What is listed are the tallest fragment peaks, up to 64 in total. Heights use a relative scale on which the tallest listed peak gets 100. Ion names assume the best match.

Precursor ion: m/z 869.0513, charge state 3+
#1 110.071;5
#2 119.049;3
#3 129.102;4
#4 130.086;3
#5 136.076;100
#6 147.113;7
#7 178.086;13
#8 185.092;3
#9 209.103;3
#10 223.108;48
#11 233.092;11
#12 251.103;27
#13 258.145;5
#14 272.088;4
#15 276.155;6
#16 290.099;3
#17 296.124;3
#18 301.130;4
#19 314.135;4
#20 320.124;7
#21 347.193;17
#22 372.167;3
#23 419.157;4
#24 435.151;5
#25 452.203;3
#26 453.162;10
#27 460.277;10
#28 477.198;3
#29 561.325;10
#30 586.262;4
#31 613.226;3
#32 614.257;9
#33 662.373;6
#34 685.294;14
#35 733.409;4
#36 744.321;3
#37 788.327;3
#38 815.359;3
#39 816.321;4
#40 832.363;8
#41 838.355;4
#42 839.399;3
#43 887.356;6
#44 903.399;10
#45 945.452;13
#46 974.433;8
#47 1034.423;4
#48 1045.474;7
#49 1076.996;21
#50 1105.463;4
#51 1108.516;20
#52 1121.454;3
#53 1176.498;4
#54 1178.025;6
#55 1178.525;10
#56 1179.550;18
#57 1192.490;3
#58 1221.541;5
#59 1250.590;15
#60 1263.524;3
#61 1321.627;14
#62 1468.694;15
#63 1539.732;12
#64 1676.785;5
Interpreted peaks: 110.07 immonium H | 129.10 y1-18 | 130.09 y1-17 | 136.08 immonium Y | 147.11 y1 | 185.09 PS internal | 209.10 HA internal | 223.11 a2 | 233.09 b2-18 | 251.10 b2 | 258.15 y2-18 | 272.09 SSD-18 internal | 276.16 y2 | 290.10 SSD internal | 296.12 PSE-18 internal | 301.13 YH internal | 314.14 PSE internal | 320.12 b3-18 | 347.19 y3 | 372.17 YHA internal | 435.15 b4-18 | 453.16 b4 | 460.28 y4 | 477.20 PSEY internal | 561.33 y5 | 614.26 PSEYH internal | 662.37 y6 | 685.29 PSEYHA internal | 733.41 y7 | 945.45 y9 | 1077.00 y20^2 | 1108.52 y10 | 1178.03 y22^2 | 1178.53 y22^2 isotope | 1179.55 y11 | 1221.54 y23^2 | 1250.59 y12 | 1321.63 y13 | 1468.69 y14 | 1539.73 y15 | 1676.79 y16
What it could be:
- YSSDPSEYHAFAAAYN[Ammonia-loss]DATTIAEK (0.75)
- something else (0.25)
Measured neutral mass: 2604.132 Da

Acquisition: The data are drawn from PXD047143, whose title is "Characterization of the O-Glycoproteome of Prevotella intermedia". Sample: Prevotella intermedia ATCC 25611 = DSM 20706. Recorded for this sample: strain: ATCC 25611. Digestion protease: trypsin. Which instrument? Orbitrap Fusion Lumos.